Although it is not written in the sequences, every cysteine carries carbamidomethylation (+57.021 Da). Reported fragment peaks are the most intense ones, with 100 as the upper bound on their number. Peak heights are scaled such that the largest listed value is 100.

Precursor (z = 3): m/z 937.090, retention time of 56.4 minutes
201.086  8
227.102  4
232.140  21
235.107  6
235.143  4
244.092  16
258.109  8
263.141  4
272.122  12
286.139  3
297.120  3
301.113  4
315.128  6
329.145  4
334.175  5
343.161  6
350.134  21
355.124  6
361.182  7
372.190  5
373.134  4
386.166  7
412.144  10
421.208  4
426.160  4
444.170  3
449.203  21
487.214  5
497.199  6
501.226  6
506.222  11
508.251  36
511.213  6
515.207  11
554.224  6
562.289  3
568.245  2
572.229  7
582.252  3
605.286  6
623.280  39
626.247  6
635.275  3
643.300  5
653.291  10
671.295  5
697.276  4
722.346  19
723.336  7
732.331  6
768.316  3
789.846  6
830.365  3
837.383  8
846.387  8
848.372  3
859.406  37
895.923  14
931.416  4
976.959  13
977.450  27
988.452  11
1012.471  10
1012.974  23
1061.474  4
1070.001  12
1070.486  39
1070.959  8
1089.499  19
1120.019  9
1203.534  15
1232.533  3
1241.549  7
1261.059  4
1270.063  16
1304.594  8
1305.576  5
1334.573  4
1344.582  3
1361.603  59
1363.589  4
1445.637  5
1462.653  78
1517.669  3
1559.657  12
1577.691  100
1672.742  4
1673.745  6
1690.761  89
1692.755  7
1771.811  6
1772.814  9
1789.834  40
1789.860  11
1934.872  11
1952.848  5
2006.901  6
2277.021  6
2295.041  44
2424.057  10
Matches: {"AAEGGEGVDAYVIDTGTNTEHVDFEGR": "99%"}
Modifications: none; Monoisotopic mass: 2808.2475 Da; Share of listed intensity explained: 78%; Precursor neutral mass: 2808.248 Da; Peptide ends: one end was not made by the enzyme; Residues the ladder does not order: A1-E3, G26-R27
Peak identities: 232.140 is y(2) +GR, 361.182 is y(3) +E, 508.251 is y(4) +F, 623.280 is y(5) +D, 722.346 is y(6) +V, 859.406 is y(7) +H, 988.452 is y(8) +E, 1089.499 is y(9) +T, 1203.534 is y(10) +N, 1304.594 is y(11) +T, 1361.603 is y(12) +G, 1462.653 is y(13) +T, 1577.691 is y(14) +D, 1690.761 is y(15) +I, 1789.834 is y(16) +V, 976.959 is y(17)^2 +Y, 1012.471 is y(18)^2 +A, 1070.001 is y(19)^2 +D, 2295.041 is y(21) +GV, 2424.057 is y(22) +E, 272.122 is b(3) +AAE, 329.145 is b(4) +G, 386.166 is b(5) +G, 515.207 is b(6) +E, 572.229 is b(7) +G, 671.295 is b(8) +V, 421.208 is y(7)-18^2, 1344.582 is y(12)-17, 1445.637 is y(13)-17, 1559.657 is y(14)-18, 1672.742 is y(15)-18, 1673.745 is y(15)-17, 837.383 is y(15)-17^2, 1771.811 is y(16)-18, 1772.814 is y(16)-17, 1934.872 is y(17)-18, 2006.901 is y(18)-17, 1061.474 is y(19)-17^2, 2277.021 is y(21)-18, 1232.533 is y(23)-17^2, 1261.059 is y(24)-17^2, 497.199 is b(6)-18, 554.224 is b(7)-18, 653.291 is b(8)-18, 768.316 is b(9)-18, 487.214 is a(6), 643.300 is a(8), 931.416 is precursor-17^3, 201.086 is internal AE, 235.107 is internal AY, 235.143 is internal YV-28, 244.092 is internal EGG, 258.109 is internal AEG, 263.141 is internal YV, 286.139 is internal EGV, 301.113 is internal GGEG, 315.128 is internal AEGG, 334.175 is internal AYV, 343.161 is internal GEGV, 350.134 is internal DAY, 373.134 is internal EGGE, 449.203 is internal VDAY, 1012.974 is y(18)^2 13C

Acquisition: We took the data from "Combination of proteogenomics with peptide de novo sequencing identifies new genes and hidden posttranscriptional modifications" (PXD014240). The biological source of the sample is Sordaria macrospora. Recorded for this sample: strain: R19027 (wild type); genotype: wild type; genome: PRJNA391581; material: mycelium; time: 7 days; medium: BMM liquid medium; method: trypsin digestion, pH 8. enzyme=trypsin.